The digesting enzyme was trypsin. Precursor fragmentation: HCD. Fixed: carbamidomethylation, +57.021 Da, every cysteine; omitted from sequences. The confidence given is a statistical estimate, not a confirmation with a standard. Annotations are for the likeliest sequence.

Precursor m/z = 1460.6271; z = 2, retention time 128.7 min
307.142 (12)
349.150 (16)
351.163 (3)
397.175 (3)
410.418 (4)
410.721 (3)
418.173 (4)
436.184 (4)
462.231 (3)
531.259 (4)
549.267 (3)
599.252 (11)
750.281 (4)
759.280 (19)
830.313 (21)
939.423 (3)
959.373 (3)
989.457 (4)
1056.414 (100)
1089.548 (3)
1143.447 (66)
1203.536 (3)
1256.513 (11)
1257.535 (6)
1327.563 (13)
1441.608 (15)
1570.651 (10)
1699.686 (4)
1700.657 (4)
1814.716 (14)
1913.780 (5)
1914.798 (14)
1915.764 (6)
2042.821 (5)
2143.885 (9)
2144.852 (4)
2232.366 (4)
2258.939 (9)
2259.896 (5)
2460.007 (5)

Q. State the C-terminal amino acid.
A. K, that is, lysine.

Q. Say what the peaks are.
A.
- y2, 307.14
- b3, 349.15
- y3-H2O, 418.17
- y3, 436.18
- b4, 462.23
- b5-H2O, 531.26
- b5, 549.27
- y4, 599.25
- int(PEACYE), 750.28
- y5, 759.28
- y6, 830.31
- y7, 959.37
- b9-H2O, 989.46
- y8, 1056.41
- y9, 1143.45
- b11-H2O, 1203.54
- y10, 1256.51
- y11, 1327.56
- y12, 1441.61
- y13, 1570.65
- y14, 1699.69
- y15, 1814.72
- y16, 1913.78
- y17, 2042.82
- y18, 2143.89
- y19, 2258.94

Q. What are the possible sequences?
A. GQYLSLDTEVDEENALSPEACYECK
Estimated confidence: confident, 99%